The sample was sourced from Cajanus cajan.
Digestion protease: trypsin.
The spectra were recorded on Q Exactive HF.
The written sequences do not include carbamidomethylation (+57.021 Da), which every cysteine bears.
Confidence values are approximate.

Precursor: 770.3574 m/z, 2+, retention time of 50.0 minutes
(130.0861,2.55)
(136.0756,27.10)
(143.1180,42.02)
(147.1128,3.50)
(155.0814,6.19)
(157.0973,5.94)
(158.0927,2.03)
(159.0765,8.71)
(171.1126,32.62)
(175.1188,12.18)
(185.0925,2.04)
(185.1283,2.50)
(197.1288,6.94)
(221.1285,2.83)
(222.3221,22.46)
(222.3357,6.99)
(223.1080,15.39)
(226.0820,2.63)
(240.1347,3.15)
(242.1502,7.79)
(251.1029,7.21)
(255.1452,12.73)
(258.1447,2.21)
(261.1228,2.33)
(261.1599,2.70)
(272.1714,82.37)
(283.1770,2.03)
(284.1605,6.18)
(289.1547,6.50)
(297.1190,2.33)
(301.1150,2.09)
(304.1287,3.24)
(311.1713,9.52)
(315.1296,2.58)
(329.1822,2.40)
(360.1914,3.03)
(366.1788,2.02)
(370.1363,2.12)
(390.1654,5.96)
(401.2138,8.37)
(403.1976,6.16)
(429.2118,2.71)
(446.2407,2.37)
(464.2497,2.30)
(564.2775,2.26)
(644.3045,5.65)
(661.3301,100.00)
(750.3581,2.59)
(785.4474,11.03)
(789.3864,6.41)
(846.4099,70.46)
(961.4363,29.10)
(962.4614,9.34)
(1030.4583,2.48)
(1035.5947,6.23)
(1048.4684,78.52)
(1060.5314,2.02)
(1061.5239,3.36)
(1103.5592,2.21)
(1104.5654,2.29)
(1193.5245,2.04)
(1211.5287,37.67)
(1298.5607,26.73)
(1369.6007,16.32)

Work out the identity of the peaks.
  661.3301 y5
  272.1714 y2
  1048.4684 y9
  846.4099 y7
  143.1180 a2
  1211.5287 y10
  171.1126 b2
  961.4363 y8
  136.0756 imm. Y
  1298.5607 y11
  1369.6007 y12
  223.1080 SY-CO internal
  255.1452 y2-NH3
  175.1188 y1
  311.1713 b4-H2O
  159.0765 AS internal
  401.2138 y3
  242.1502 b3
  251.1029 SY internal
  789.3864 y6
  390.1654 PYE internal
  644.3045 y5-NH3
  185.1283 LA internal
  1030.4583 y9-H2O
  329.1822 b4
  261.1228 PY internal
  564.2775 y4
  301.1150 DGQ internal
  1193.5245 y10-H2O
  158.0927 y1-NH3

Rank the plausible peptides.
GLASYSDGQPYEPR
How sure: 0.99

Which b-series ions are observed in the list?
b2, b3 and b4.

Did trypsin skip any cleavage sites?
No missed cleavages.

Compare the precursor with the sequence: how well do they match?
Using the theoretical m/z of 770.3573, one obtains an error of +0.1 ppm.

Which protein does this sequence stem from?
FAD-binding domain-containing protein (KK1_049520, A0A151UEC4), residues 235 to 248.